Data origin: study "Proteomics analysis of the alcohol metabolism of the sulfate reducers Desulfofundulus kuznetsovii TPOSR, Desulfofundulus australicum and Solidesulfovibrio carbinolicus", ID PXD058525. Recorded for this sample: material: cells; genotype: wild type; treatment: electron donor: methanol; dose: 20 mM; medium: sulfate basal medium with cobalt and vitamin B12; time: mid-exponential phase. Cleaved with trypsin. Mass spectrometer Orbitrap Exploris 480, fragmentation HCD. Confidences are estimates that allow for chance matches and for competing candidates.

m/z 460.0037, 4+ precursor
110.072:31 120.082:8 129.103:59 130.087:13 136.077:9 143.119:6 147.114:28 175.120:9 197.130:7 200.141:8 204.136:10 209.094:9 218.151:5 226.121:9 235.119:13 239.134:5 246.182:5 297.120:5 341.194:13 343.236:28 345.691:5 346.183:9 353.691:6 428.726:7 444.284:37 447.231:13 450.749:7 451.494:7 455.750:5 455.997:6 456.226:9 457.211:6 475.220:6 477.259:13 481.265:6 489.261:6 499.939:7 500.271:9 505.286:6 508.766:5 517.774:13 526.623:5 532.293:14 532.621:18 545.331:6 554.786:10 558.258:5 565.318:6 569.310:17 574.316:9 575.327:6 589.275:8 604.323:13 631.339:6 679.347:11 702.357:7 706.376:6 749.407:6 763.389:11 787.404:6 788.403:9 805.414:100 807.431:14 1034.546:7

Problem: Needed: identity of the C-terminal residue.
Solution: It is lysine (K).

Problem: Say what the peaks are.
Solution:
ion	m/z
y1	147.11
y2	204.14
y3	341.19
y4	456.23
y5	569.31
y6	706.38
y6^2	353.69
y7	763.39
y9^2	489.26
y10	1034.55
y10^2	517.77
y11^2	574.32
y12^2	631.34
y14^2	749.41
y14^3	499.94
y15^3	532.29
b4	477.26
b4^2	239.13
b6^2	345.69
b9^2	481.27
y1-H2O	129.10
y1-NH3	130.09
y10-H2O^2	508.77
y11-H2O^2	565.32
b2-NH3	226.12
precursor-NH3^4	455.75
imm H	110.07
precursor-NH3^4 13C	456.00
y14^3 13C	500.27

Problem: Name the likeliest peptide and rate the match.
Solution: NKPHVNIGTIGHIDHGK
Confidence: 0.99